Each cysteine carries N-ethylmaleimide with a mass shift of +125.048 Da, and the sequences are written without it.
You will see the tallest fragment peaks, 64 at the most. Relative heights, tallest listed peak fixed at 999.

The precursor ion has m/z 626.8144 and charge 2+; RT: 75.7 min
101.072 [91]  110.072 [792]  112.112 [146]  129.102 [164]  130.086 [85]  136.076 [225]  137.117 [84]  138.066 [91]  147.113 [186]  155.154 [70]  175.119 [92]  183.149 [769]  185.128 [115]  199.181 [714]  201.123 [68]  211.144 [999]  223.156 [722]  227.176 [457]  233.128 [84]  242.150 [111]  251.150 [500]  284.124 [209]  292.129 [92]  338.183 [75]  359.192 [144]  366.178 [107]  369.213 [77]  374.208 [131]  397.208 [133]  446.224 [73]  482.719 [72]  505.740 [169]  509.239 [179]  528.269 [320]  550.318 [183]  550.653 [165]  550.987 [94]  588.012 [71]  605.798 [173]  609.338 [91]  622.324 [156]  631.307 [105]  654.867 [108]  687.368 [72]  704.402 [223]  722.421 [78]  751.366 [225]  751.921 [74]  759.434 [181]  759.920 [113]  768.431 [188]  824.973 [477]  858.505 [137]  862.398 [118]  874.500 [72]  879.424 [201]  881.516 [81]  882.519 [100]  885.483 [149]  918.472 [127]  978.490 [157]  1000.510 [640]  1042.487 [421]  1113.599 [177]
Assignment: [+26.0157]-LAYQELSM[+15.9949]QK
How sure: 0.85
Other candidates: something unlisted 0.15
Theoretical neutral mass: 1251.6169 Da; Explained intensity: 33%; Bond coverage: 6 of 9; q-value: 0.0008; Taxon: Drosophila melanogaster; Neutral mass: 1251.614 Da; Order not shown by the fragments: L1-A2, S7-Q9
Peaks accounted for:
101.072 [91][Q immonium]  110.072 [792][?]  112.112 [146][a1]  129.102 [164][y1-H2O]  130.086 [85][y1-NH3]  136.076 [225][Y immonium]  137.117 [84][?]  138.066 [91][?]  147.113 [186][y1]  155.154 [70][?]  175.119 [92][?]  183.149 [769][a2]  185.128 [115][?]  199.181 [714][?]  201.123 [68][?]  211.144 [999][b2]  223.156 [722][?]  227.176 [457][?]  233.128 [84][?]  242.150 [111][?]  251.150 [500][?]  284.124 [209][?]  292.129 [92][?]  338.183 [75][?]  359.192 [144][?]  366.178 [107][?]  369.213 [77][?]  374.208 [131][b3]  397.208 [133][?]  446.224 [73][?]  482.719 [72][?]  505.740 [169][?]  509.239 [179][y4]  528.269 [320][?]  550.318 [183][?]  550.653 [165][?]  550.987 [94][?]  588.012 [71][?]  605.798 [173][?]  609.338 [91][?]  622.324 [156][y5]  631.307 [105][b5]  654.867 [108][?]  687.368 [72][y6-CH4SO]  704.402 [223][?]  722.421 [78][?]  751.366 [225][y6]  751.921 [74][?]  759.434 [181][?]  759.920 [113][?]  768.431 [188][?]  824.973 [477][?]  858.505 [137][?]  862.398 [118][y7-NH3]  874.500 [72][?]  879.424 [201][y7]  881.516 [81][?]  882.519 [100][?]  885.483 [149][?]  918.472 [127][?]  978.490 [157][y8-CH4SO]  1000.510 [640][?]  1042.487 [421][y8]  1113.599 [177][?]

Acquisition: The sample derives from Drosophila melanogaster. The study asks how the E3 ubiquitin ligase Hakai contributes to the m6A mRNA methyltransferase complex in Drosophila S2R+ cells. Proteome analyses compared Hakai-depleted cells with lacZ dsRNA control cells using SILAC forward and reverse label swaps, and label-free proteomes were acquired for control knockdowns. Sample details: strain: S2R+; material: cells; silac mix: Hakai knockdown (heavy) vs lacZ control knockdown (light), forward. The peptides come from proteins digested with trypsin. The instrument in this experiment was Q Exactive Plus; ions were fragmented by HCD.